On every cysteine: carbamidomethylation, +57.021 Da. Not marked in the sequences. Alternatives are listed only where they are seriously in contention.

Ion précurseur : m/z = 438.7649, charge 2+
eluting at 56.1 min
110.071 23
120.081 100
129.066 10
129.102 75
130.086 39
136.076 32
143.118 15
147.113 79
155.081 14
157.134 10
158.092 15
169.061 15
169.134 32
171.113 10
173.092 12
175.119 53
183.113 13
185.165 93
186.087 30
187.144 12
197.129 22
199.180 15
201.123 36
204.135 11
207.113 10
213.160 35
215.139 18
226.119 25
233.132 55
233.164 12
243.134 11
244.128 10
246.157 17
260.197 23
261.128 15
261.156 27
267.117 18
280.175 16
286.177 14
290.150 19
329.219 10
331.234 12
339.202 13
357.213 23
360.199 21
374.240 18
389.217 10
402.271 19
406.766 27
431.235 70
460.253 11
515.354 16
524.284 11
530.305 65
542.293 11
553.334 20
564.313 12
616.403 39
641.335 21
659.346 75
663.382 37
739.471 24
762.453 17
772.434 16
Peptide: M(+15.99)LTLAAIK
Est. probability: 0.99
Could also be: none found
Modified residues: oxidation on M1
Molecular formula: C39H73N9O11S
Mass error: +0.3 ppm
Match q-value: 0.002
Protein's organism: Dehalobacter restrictus
Residues the ladder does not order: M1-L2
Peak assignments: 147.11 [y1] | 260.20 [y2] | 331.23 [y3] | 402.27 [y4] | 515.35 [y5] | 616.40 [y6] | 261.13 [b2] | 129.10 [y1-H2O] | 130.09 [y1-NH3] | 197.13 [b2-CH4SO] | 553.33 [b6-CH4SO] | 233.13 [a2] | 406.77 [prec-CH4SO^2+]

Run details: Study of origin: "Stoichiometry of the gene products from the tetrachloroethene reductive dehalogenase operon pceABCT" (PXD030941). Sample: Dehalobacter restrictus. Enzymatic digestion was performed using trypsin. Fragmentation by HCD; spectra measured on Orbitrap Exploris 480.